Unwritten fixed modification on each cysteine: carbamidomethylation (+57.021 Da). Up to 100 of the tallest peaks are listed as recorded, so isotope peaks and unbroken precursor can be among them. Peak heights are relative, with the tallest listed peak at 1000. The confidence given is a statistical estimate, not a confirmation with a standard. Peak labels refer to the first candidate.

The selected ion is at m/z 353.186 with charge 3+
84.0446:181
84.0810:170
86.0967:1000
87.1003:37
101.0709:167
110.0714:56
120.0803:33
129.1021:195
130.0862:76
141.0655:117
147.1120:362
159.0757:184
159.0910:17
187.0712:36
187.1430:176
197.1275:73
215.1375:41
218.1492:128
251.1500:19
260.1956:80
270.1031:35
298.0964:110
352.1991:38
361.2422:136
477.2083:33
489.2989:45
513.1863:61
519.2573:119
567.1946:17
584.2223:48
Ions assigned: 86.0967 is L/I immonium, 147.1120 is y1+, 129.1021 is y1-H2O+, 84.0446 is Q-NH3 immonium, 187.1430 is internal-LT-CO, 84.0810 is K-NH3 immonium, 101.0709 is Q immonium, 361.2422 is y3+, 298.0964 is b2+, 260.1956 is y2+, 130.0862 is y1-NH3+, 197.1275 is internal-LT-H2O, 513.1863 is b4+, 110.0714 is H immonium, 584.2223 is b5+, 215.1375 is internal-LT, 87.1003 is L/I immonium isotope, 270.1031 is a2+, 567.1946 is b5-NH3+
Top candidate: CHSQALTIK (99%)
Mods: only the fixed ones
Intensity explained: 80%
Cleavages seen: 6 of 8
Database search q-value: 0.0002
Protein: Aspartate-semialdehyde dehydrogenase (asd, Q88LE4)
Residues: 274-282
Neutral mass: 1056.536 Da

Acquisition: The sample comes from Pseudomonas putida KT2440. Recorded for this sample: strain: PaW85 (KT2440 isogenic); material: whole cells; genotype: rluA deletion; medium: M9 glucose + casamino acids; time: mid-log phase. The protease used was trypsin. MS/MS acquired on LTQ Orbitrap XL.